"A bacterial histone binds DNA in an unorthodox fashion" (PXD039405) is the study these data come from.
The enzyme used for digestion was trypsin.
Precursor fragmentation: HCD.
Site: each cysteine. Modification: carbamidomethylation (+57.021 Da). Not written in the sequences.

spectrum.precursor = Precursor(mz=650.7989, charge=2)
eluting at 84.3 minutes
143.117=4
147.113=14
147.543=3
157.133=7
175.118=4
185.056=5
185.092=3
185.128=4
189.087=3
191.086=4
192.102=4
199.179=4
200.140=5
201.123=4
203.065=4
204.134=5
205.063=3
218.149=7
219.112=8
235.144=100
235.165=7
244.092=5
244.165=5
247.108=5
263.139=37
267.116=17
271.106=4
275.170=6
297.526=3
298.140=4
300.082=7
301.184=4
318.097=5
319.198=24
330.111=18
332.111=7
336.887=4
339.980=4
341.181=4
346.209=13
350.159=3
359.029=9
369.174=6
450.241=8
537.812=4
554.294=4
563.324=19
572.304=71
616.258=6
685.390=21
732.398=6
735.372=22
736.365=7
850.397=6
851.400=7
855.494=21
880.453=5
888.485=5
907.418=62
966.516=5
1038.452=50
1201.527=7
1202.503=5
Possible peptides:
#1 VYMGN[Deamidated]GDIMTAK | 0.99
Theoretical neutral mass: 1299.5839 Da
Precursor error: -0.5 ppm
Bond coverage: 10 of 11
Protein match: Uncharacterized protein (Bd2212, Q6ML11)
Residues: 311-322
Species: Bdellovibrio bacteriovorus
Order not shown by the fragments: G6-D7
Annotated peaks:
y1: 147.113
y2-H2O: 200.140
y2-NH3: 201.123
y2: 218.149
a2: 235.144
b2: 263.139
y3-H2O: 301.184
y3: 319.198
y4: 450.241
y5: 563.324
y7: 735.372
y8: 850.397
y8 13C: 851.400
y9: 907.418
y10: 1038.452
y11: 1201.527